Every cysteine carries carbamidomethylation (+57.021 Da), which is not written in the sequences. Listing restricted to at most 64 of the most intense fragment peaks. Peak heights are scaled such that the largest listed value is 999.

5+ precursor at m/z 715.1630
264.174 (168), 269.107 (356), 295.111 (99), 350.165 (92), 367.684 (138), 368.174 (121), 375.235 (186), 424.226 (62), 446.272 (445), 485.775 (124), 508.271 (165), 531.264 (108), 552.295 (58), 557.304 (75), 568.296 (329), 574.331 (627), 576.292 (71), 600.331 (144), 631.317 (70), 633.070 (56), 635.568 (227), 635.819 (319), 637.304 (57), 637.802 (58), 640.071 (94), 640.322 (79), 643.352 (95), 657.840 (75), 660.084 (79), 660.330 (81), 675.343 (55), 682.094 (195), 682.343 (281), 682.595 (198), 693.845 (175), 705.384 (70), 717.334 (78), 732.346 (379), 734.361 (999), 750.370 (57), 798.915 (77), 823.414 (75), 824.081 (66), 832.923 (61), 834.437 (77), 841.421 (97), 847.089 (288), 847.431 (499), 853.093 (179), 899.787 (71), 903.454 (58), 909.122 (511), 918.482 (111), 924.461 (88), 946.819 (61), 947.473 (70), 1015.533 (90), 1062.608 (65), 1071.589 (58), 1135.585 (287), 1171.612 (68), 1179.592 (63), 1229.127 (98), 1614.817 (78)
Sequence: HMVLAAAETHPDIPIVLHQDHGSSPAICQASIR
Probability: 99%
Other contenders: none close
Modifications: only the fixed ones
Chemical formula: C154H247N47O47S2
Monoisotopic mass: 3570.7824 Da
Mass error: -1.1 ppm
Explained intensity: 49%
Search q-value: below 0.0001
From protein: Fructose-bisphosphate aldolase, chromosomal (cbbAC, Q59100)
Residues: 64-96
Order taken from the database: H1-M2, L4-A5, A6-E8, P11-D12, P14-I15, V16-S23, S31-R33
Assigned peaks:
264.174 168 n/a
269.107 356 b2
295.111 99 n/a
350.165 92 b3-H2O
367.684 138 y6 2+
368.174 121 b3
375.235 186 y3
424.226 62 y7 2+
446.272 445 y4
485.775 124 n/a
508.271 165 y9 2+
531.264 108 b10 2+
552.295 58 b5
557.304 75 y5-NH3
568.296 329 n/a
574.331 627 y5
576.292 71 n/a
600.331 144 n/a
631.317 70 n/a
633.070 56 n/a
635.568 227 n/a
635.819 319 n/a
637.304 57 b12 2+
637.802 58 b12 2+ isotope
640.071 94 n/a
640.322 79 n/a
643.352 95 n/a
657.840 75 n/a
660.084 79 n/a
660.330 81 n/a
675.343 55 n/a
682.094 195 n/a
682.343 281 n/a
682.595 198 n/a
693.845 175 b13 2+
705.384 70 n/a
717.334 78 y6-NH3
732.346 379 n/a
734.361 999 y6
750.370 57 n/a
798.915 77 b15 2+
823.414 75 b8
824.081 66 b23 3+
832.923 61 n/a
834.437 77 n/a
841.421 97 n/a
847.089 288 n/a
847.431 499 n/a
853.093 179 b24 3+
899.787 71 n/a
903.454 58 n/a
909.122 511 b26 3+
918.482 111 y8
924.461 88 b9
946.819 61 b27 3+
947.473 70 n/a
1015.533 90 y9
1062.608 65 n/a
1071.589 58 n/a
1135.585 287 n/a
1171.612 68 n/a
1179.592 63 n/a
1229.127 98 n/a
1614.817 78 n/a

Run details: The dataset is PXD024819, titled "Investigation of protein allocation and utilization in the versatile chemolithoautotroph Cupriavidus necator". The sample material stems from Cupriavidus necator H16. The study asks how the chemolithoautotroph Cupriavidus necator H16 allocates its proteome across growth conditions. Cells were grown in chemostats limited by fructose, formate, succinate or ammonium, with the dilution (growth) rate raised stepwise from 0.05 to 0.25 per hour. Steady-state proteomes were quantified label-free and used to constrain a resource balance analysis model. Sample details: strain: H16 (DSM 428); genome: GCA_000009285.2; material: whole cells; setting: chemostat steady state; medium: minimal medium, ammonium limitation (fructose carbon source); dilution rate: 0.20 per hour. Enzymatic digestion was performed using trypsin. Data were collected with HCD fragmentation on Q Exactive HF.